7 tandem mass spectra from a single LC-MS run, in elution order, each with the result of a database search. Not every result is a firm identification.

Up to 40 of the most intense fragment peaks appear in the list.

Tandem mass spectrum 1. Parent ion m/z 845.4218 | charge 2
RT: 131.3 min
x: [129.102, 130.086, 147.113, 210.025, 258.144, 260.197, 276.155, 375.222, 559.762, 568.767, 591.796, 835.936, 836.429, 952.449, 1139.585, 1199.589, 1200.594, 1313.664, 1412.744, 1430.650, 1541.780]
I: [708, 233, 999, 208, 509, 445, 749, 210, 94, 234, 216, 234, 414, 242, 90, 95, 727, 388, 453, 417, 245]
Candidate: GDAEALAQYRHTVEK isolated at M+2, probability 50% or RHDSDELVTTFELK, probability 15% or GDTEALAHYRQAVEK isolated at M+2, probability 5% or another sequence or form, probability 30%
Interpreted peaks for the leading candidate:
mz,ion
129.102,y(1)-H2O
130.086,y(1)-NH3
147.113,y(1)
258.144,y(2)-H2O
276.155,y(2)
375.222,y(3)

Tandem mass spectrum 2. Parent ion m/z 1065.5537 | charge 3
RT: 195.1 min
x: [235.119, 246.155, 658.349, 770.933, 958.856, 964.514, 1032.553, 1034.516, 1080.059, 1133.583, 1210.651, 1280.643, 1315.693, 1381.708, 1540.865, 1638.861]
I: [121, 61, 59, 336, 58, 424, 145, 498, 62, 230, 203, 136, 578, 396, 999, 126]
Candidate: WDPHTHPIVTELKGTVTFVGMEENITIK isolated at M+2, probability 60% or another sequence or form, probability 40%
Interpreted peaks:
mz,ion
964.514,y(26)^3
1034.516,y(9)
1080.059,b(19)^2
1133.583,y(10)
1280.643,y(11)
1381.708,y(12)
1638.861,y(15)

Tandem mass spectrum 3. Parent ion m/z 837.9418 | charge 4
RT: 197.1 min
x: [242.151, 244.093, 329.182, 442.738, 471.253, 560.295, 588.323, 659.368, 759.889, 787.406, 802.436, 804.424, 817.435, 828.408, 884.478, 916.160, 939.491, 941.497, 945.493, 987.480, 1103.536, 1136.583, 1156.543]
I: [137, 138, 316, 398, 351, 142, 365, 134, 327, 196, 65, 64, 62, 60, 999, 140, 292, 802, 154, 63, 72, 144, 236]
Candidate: QQQAMDQALNQLQEKPTLVAGIGPGAVQAWR isolated at M+2, probability 55% or another sequence or form, probability 45%
Interpreted peaks:
mz,ion
242.151,internal-QL
244.093,internal-DQ
442.738,y(8)^2
471.253,y(9)^2
560.295,y(4)
659.368,y(5)
884.478,y(8)
941.497,y(9)

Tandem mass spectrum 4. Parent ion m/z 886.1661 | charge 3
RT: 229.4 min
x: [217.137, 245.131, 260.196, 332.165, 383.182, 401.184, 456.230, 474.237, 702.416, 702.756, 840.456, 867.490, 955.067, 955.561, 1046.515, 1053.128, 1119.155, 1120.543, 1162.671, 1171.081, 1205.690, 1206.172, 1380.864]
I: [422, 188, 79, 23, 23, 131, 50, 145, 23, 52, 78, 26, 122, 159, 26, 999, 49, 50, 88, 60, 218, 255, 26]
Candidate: MLSSMPVGEITQPIRIPNGFIILK isolated at M+2, probability 90%
Mods: none
Chemical formula: C121H204N30O32S2
Calculated mass: 2653.4699 Da
Share of listed intensity explained: 72%
Bond coverage: 6 of 23
Interpreted peaks:
mz,ion
217.137,a(2)
245.131,b(2)
260.196,y(2)
332.165,b(3)
401.184,b(4)-H2O
955.067,y(17)^2
955.561,y(17)^2 iso1
1053.128,y(19)^2
1205.690,y(22)^2
1380.864,y(12)

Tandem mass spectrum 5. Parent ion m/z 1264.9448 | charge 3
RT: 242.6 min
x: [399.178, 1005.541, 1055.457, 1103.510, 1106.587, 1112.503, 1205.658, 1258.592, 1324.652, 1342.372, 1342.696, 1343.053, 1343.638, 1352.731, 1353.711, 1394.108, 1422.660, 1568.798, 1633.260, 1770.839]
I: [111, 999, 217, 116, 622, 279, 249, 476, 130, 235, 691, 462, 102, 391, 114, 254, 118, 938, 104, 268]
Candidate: NHFQSLQQHWDAN[Deamidated]EMDKISEFVTPQMLEFLK isolated at M+1, probability 35% or NHFQSLQQHWDANEMDKISEFVTPQMLEFLK isolated at M+2, probability 30% or NHFQSLQQ[Deamidated]HWDANEMDKISEFVTPQMLEFLK isolated at M+1, probability 10% or NHFQSLQ[Deamidated]QHWDANEMDKISEFVTPQMLEFLK isolated at M+1, probability 10% or another sequence or form, probability 15%
Interpreted peaks for the leading candidate:
mz,ion
399.178,b(3)
1005.541,y(8)
1103.510,b(9)-NH3
1106.587,y(9)
1112.503,b(18)^2
1205.658,y(10)
1258.592,precursor-H2O^3
1352.731,y(11)
1394.108,b(23)^2
1568.798,y(13)
1633.260,y(27)^2
1770.839,y(29)^2

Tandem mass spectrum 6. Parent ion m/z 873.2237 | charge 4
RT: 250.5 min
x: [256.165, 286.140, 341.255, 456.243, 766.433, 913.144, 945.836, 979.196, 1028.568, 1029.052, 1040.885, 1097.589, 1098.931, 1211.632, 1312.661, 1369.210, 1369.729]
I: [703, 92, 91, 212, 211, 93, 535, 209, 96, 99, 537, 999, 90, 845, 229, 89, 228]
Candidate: VVGIDAVVLSTQHNPEVSLKDLQEAVM[Oxidation]ELIVK, probability 25% or VVGIDAVVLSTQHNPEVSQKDLQEAVMELIVK isolated at M+1, probability 15% or another sequence or form, probability 60%
Interpreted peaks for the leading candidate:
mz,ion
256.165,b(3)
766.433,y(13)^2
913.144,y(24)^3
979.196,y(26)^3
1029.052,y(18)^2
1312.661,y(23)^2
1369.210,y(24)^2

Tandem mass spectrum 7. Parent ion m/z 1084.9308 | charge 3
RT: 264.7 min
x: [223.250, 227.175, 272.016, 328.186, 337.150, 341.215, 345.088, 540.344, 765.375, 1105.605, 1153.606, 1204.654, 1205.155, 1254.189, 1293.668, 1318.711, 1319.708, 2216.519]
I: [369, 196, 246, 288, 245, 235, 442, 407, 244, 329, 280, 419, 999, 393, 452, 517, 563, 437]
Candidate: VLDIVQPTDKTVDALMKLDLAAGVEVQISLG isolated at M+1, probability 60% or another sequence or form, probability 40%
Interpreted peaks:
mz,ion
328.186,b(3)
341.215,internal-IVQ
1204.654,b(23)^2
1205.155,b(23)^2 iso1
1254.189,b(24)^2
1318.711,b(25)^2

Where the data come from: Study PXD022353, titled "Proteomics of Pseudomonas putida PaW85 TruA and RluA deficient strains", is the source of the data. Organism: Pseudomonas putida KT2440. Recorded for this sample: strain: PaW85 (KT2440 isogenic); material: whole cells; genotype: wild type; medium: M9 glucose + casamino acids; time: mid-log phase. Enzymatic digestion was performed using trypsin. The instrument was LTQ Orbitrap XL.